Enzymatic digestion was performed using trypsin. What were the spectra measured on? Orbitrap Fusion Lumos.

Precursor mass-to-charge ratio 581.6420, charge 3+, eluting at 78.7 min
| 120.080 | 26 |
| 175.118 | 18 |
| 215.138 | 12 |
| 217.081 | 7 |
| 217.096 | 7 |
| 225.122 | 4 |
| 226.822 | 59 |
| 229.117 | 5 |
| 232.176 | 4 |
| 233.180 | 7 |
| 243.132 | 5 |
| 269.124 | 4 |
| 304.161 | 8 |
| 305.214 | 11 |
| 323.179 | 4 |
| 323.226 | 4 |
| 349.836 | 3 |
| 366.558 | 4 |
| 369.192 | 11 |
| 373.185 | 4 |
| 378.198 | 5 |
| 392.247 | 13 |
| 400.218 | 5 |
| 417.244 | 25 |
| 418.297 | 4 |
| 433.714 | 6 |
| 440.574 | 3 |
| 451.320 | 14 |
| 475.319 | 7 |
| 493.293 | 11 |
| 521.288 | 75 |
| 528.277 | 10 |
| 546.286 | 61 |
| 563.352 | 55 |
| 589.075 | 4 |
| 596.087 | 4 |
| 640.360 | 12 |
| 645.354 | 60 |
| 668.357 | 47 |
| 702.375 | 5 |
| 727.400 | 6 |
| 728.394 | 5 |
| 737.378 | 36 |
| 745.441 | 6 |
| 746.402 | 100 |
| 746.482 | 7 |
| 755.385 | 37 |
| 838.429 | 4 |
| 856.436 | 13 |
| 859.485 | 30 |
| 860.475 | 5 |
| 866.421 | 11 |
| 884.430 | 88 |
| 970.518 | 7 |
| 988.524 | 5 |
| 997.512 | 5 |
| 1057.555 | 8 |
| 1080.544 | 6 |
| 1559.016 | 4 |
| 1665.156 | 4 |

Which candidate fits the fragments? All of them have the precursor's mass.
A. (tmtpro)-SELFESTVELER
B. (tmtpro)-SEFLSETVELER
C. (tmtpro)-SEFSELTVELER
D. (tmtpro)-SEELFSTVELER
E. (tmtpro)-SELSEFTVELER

C. Number of matched b and y ions: 10 for A, 11 for B, 15 for C, 10 for D and 10 for E.

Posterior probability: 99%
Peak identities: 120.080: immonium F, 175.118: y1, 215.138: internal LT, 217.081: internal SE, 225.122: internal EL-18, 229.117: internal VE, 243.132: internal EL, 304.161: y2, 305.214: cleaved tag, 323.179: y5^2, 392.247: b1, 400.218: y3-17, 417.244: y3, 493.293: a2, 521.288: b2, 528.277: y4-18, 546.286: y4, 640.360: a3, 645.354: y5, 668.357: b3, 728.394: y6-18, 737.378: b4-18, 746.402: y6, 755.385: b4, 856.436: a5, 859.485: y7, 866.421: b5-18, 884.430: b5, 970.518: y8-18, 988.524: y8, 997.512: b6, 1057.555: y9-18, 1080.544: b7-18